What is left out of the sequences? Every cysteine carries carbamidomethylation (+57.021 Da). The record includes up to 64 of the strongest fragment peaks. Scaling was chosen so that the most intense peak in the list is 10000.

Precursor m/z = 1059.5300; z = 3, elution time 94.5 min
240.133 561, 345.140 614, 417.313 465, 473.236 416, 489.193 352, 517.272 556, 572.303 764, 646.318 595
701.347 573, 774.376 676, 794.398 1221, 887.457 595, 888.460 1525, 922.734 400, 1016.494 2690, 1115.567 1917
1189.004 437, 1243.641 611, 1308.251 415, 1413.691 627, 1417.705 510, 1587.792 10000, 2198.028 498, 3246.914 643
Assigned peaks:
- y4, 517.272
- y5, 646.318
- y6, 774.376
- y7, 887.457
- y8, 1016.494
- y9, 1115.567
- y10, 1243.641
- y13, 1587.792
- y13++, 794.398
- int. TNE, 345.140
- int. TNEK, 473.236
Match: (carb)-SLADAVNQEFLTTRTNEKVELQELNDR
ID confidence: probable
Modified residues: carbamylation on the N-terminus; Calculated monoisotopic mass: 3175.5745 Da; Share of listed intensity explained: 72%; Bonds covered: 8 of 26; Protein: Desmin (DES, P17661); Order not fixed by the main ion series: S1-R14, T15-E17, L24-R27

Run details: The sample comes from Homo sapiens. Conditions of this sample: material: eutopic endometrial stromal cells; method: SILAC spike-in standard, Q Exactive LC-MS/MS. Ion dissociation was performed by HCD.